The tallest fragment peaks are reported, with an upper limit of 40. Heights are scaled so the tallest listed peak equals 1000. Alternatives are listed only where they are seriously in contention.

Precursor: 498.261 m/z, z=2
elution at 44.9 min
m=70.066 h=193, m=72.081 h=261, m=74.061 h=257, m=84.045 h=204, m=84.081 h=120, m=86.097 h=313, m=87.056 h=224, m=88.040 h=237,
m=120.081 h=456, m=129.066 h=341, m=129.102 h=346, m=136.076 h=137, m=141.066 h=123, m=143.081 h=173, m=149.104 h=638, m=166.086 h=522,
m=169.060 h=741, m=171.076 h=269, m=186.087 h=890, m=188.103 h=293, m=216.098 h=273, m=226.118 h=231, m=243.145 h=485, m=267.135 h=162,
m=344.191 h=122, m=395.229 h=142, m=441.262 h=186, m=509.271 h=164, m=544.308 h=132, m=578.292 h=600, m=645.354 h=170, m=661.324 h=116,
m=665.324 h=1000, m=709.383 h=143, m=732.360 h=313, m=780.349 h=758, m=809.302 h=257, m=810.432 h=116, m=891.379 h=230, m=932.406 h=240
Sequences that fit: {"GQTSINKTF": 0.99}
Modifications: none; Chemical formula: C43H70N12O15; Intensity explained: 36%; Bond coverage: 6 of 8; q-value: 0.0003
Fragment ions: imm T 74.06, imm Q-NH3 84.05, imm K-NH3 84.08, imm L/I 86.10, imm N 87.06, imm F 120.08, y1 166.09, b2-NH3 169.06, b2 186.09, y2 267.14, int NKT 344.19, y3 395.23, y4 509.27, y6 709.38, y7 810.43

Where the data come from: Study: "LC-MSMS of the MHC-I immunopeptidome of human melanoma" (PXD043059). The analysed material came from Homo sapiens. Conditions of this sample: extract: MHC class I immunoprecipitated peptides. The workflow contained no protease digestion step. Data were collected on orbitrap.